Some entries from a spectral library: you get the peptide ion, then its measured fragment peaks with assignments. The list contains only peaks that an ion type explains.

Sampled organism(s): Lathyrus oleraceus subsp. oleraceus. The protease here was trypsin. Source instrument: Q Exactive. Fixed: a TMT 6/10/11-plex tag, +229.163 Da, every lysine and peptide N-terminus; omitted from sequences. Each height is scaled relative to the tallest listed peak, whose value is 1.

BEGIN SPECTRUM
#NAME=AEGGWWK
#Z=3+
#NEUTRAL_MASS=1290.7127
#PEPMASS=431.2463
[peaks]
[159.092, 1.00] <immonium W>;
[230.170, 0.31] <whole tag>;
[273.212, 0.06] <a1>;
[301.207, 0.11] <b1>;
[359.249, 0.01] <y1-17>;
[376.275, 0.51] <y1>;
[402.255, 0.10] <a2>;
[459.277, 0.03] <a3>;
[487.271, 0.34] <b3>;
[516.298, 0.17] <a4>;
[526.283, 0.01] <b4-18>;
[544.293, 0.41] <b4>;
[545.331, 0.19] <y2-17>;
[562.355, 0.24] <y2>;
[702.377, 0.16] <a5>;
[730.374, 0.03] <b5>
END SPECTRUM
Conf.: highly likely, 95%

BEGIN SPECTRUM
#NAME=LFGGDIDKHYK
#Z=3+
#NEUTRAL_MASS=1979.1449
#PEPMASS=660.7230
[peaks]
[110.072, 0.04] <immonium H>;
[120.081, 0.02] <immonium F>;
[230.170, 1.00] <whole tag>;
[315.259, 0.22] <a1>;
[343.254, 0.18] <b1>;
[376.275, 0.31] <y1>;
[377.145, 0.03] <internal FGGD>;
[490.323, 0.05] <b2>;
[539.339, 0.18] <y2>;
[676.399, 0.09] <y3>;
[719.393, 0.17] <b5>;
[832.477, 0.02] <b6>;
[947.506, 0.17] <b7>;
[1033.656, 0.19] <y4>;
[1261.759, 0.07] <y6>;
[1441.819, 0.04] <b9>;
[1637.908, 0.08] <y10>
END SPECTRUM
Conf.: almost certain, 98%

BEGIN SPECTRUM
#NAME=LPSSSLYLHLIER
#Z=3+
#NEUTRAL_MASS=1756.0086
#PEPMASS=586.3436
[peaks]
[110.072, 0.84] <immonium H>;
[136.076, 0.97] <immonium Y>;
[175.119, 0.51] <y1>;
[199.181, 0.09] <internal LI-28>;
[223.155, 0.30] <internal LH-28>;
[227.175, 0.05] <internal LI>;
[230.170, 0.79] <whole tag>;
[251.150, 0.58] <internal LH>;
[287.135, 0.11] <y2-17>;
[304.161, 0.10] <y2>;
[315.259, 0.34] <a1>;
[343.254, 1.00] <b1>;
[364.234, 0.24] <internal LHL>;
[414.213, 0.18] <internal YLH>;
[417.245, 0.32] <y3>;
[440.307, 0.08] <b2>;
[493.277, 0.08] <internal HLIE>;
[499.344, 0.06] <a3>;
[509.329, 0.07] <b3-18>;
[527.297, 0.06] <internal LYLH>;
[527.339, 0.20] <b3>;
[530.329, 0.67] <y4>;
[596.360, 0.20] <b4-18>;
[614.371, 0.36] <b4>;
[650.360, 0.09] <y5-17>;
[667.388, 0.91] <y5>;
[673.407, 0.29] <a5>;
[683.392, 0.46] <b5-18>;
[701.403, 0.98] <b5>;
[780.472, 0.41] <y6>;
[786.491, 0.26] <a6>;
[796.475, 0.12] <b6-18>;
[814.487, 0.57] <b6>;
[943.537, 0.22] <y7>;
[949.550, 0.09] <a7>;
[977.548, 0.23] <b7>;
[1056.625, 0.05] <y8>;
[1090.630, 0.11] <b8>
END SPECTRUM
Conf.: almost certain, 99%